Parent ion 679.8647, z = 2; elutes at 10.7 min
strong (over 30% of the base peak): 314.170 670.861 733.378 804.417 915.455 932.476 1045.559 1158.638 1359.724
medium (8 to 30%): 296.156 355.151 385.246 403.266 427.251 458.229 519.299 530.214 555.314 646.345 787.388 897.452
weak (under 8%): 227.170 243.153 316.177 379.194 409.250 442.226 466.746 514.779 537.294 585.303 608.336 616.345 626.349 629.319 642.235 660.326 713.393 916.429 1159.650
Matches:
  EALLQASQDQKK | 99%
Formula: C57H99N17O21 | Mass error: -3.9 ppm | Intensity explained: 78% | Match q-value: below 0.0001 | Organism: Bos taurus | Order taken from the database: E1-A2, Q8-D9, Q10-K12
Fragment annotation: y9 = 1045.559 | y7 = 804.417 | y8 = 932.476 | y8-NH3 = 915.455 | y10 = 1158.638 | y6 = 733.378 | b3 = 314.170 | precursor-H2O++ = 670.861 | y5 = 646.345 | y7-NH3 = 787.388 | b4 = 427.251 | y8-NH3++ = 458.229 | b3-H2O = 296.156 | b5 = 555.314 | y3 = 403.266 | y5-NH3 = 629.319 | b6 = 626.349 | y8++ = 466.746 | y10 iso1 = 1159.650 | b5-H2O = 537.294 | b4-H2O = 409.250 | b6-H2O = 608.336 | y9-NH3++ = 514.779 | b7 = 713.393

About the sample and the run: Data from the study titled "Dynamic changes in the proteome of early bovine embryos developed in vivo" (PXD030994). Material from Bos taurus was analysed. The study follows proteome changes across preimplantation development of bovine embryos produced in vivo in superovulated, inseminated donor cows. Pools of embryos at successive stages (8-12 cell, morula, compact morula, blastocyst in these runs) were compared by label-free spectral counting, with pairwise comparisons between consecutive stages. Sample details: strain: Holstein (donor dams); material: pooled embryos; setting: developed in vivo; time: 8-12 cell stage. Proteins were proteolysed with trypsin. Instrument | timsTOF Pro.